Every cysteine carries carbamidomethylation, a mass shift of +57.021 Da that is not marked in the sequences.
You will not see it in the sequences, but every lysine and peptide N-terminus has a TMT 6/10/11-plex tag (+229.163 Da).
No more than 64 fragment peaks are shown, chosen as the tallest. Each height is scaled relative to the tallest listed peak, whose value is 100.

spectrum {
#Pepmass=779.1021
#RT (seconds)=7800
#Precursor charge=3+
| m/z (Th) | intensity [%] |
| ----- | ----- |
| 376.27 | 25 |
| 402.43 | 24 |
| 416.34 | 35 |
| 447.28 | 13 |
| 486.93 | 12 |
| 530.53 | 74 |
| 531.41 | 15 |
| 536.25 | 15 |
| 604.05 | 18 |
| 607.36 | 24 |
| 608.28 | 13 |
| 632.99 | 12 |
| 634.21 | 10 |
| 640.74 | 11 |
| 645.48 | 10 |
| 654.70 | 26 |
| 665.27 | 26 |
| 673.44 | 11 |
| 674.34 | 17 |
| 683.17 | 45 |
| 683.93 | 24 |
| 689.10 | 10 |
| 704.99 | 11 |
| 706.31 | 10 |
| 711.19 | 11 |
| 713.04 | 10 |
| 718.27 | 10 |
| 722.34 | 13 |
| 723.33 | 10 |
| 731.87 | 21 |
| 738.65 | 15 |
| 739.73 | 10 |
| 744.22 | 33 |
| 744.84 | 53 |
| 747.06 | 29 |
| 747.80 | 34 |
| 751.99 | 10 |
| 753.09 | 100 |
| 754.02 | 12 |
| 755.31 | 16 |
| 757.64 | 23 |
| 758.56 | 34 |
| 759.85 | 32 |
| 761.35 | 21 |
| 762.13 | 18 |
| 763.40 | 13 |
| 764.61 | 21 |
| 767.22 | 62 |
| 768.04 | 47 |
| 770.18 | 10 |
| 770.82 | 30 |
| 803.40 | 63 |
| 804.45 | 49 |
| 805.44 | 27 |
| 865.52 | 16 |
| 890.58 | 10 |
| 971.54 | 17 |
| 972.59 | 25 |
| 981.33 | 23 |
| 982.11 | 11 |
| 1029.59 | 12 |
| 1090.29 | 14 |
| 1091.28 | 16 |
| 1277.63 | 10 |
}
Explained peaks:
376.27,y1
402.43,y5²⁺
416.34,b3²⁺
447.28,y2
530.53,b5²⁺
604.05,b6²⁺
607.36,y3
645.48,b7-H2O²⁺
654.70,b7²⁺
683.17,b8²⁺
706.31,y4
731.87,b9²⁺
753.09,y12²⁺
767.22,b10²⁺
803.40,y5
971.54,y7
Leading candidate: KEDIDFTGPAPVCAK
Confidence in the match: 99%
Molecular formula: C96[13C]12H174N21[15N]3O30S | Mass error: -0.7 ppm | Matched intensity: 38% | Bond coverage: 11 of 14 | Protein match: Probable leucine--tRNA ligase, mitochondrial (Lars2, Q8VDC0) | Taxon: Mus musculus | Order not shown by the fragments: K1-D3, I4-D5

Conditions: The sample comes from Mus musculus. The peptides result from digestion with trypsin. The peptide ions were fragmented by CID; the mass spectrometer was Orbitrap Fusion Lumos. Fragment tolerance: 0.5 m/z.